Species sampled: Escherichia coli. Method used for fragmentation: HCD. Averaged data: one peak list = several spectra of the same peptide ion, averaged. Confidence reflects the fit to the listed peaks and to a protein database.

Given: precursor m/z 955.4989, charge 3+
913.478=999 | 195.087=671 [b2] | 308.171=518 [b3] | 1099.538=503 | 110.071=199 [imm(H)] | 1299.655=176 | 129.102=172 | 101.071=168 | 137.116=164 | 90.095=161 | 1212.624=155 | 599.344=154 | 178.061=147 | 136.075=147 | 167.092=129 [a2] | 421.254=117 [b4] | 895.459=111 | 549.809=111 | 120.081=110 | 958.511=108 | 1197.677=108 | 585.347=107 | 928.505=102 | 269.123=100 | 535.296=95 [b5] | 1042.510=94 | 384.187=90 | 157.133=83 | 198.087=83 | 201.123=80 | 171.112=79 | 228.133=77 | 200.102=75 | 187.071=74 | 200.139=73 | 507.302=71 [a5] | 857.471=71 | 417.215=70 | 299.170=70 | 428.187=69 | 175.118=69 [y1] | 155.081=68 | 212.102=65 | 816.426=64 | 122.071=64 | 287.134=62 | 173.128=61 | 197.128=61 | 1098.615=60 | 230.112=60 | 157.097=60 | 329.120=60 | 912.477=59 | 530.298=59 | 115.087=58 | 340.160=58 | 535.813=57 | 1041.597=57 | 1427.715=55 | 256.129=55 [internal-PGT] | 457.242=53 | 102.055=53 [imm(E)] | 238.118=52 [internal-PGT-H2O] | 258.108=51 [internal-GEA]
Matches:
  GHLINK[Deamidated]GEAIGVIAAQ[Deamidated]SIGEPGTQ[Deamidated]LTMR - 0.20
  GHIINK[Deamidated]GEAIGVIAAQ[Deamidated]SIGEPGTQLTMR[Deamidated] - 0.20